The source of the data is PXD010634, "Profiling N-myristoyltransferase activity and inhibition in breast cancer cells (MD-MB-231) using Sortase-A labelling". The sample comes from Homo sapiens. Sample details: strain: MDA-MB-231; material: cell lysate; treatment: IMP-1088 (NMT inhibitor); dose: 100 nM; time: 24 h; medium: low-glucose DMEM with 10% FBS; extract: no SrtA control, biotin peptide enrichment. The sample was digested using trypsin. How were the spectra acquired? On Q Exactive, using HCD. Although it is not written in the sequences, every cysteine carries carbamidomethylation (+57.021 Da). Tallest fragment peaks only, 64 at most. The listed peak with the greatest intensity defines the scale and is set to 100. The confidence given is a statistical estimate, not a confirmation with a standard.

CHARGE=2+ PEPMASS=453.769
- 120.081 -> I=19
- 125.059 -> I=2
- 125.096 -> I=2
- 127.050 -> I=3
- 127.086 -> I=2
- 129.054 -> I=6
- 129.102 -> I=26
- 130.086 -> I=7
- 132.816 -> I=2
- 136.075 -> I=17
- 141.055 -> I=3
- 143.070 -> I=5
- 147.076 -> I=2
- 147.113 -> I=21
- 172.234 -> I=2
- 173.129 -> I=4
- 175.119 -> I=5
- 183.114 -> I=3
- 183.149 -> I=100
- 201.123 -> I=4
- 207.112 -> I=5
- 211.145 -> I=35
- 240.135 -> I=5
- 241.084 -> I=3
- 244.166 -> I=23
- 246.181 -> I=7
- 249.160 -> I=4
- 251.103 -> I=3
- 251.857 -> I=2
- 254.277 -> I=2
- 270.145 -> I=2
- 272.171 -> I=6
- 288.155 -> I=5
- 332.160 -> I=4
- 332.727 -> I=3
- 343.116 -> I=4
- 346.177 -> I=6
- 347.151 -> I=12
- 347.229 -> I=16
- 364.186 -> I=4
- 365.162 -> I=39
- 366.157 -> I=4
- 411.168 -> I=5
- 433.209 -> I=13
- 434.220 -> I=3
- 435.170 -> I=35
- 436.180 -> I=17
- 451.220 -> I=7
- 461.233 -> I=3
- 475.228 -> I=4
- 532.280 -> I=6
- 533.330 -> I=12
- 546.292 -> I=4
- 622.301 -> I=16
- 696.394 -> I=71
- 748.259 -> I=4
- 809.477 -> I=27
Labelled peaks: 129.102 (y(1)-H2O); 130.086 (y(1)-NH3); 136.075 (imm Y); 147.113 (y(1)); 173.129 (int. VT-CO); 183.114 (int. VT-H2O); 183.149 (a(2)); 201.123 (int. VT); 211.145 (b(2)); 246.181 (y(2)); 251.103 (int. YS); 270.145 (int. SVT-H2O); 288.155 (int. SVT); 346.177 (int. LYS-H2O); 347.229 (y(3)); 364.186 (int. LYS); 451.220 (int. YSVT); 533.330 (y(5)); 696.394 (y(6)); 809.477 (y(7))
Sequences that fit:
- PLYSVTVK - confident
Mods: none | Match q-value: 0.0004 | From protein: Ubiquitin carboxyl-terminal hydrolase 14 (USP14, P54578) | Location: 2-9 | Species: Homo sapiens | Observed mass: 905.523 Da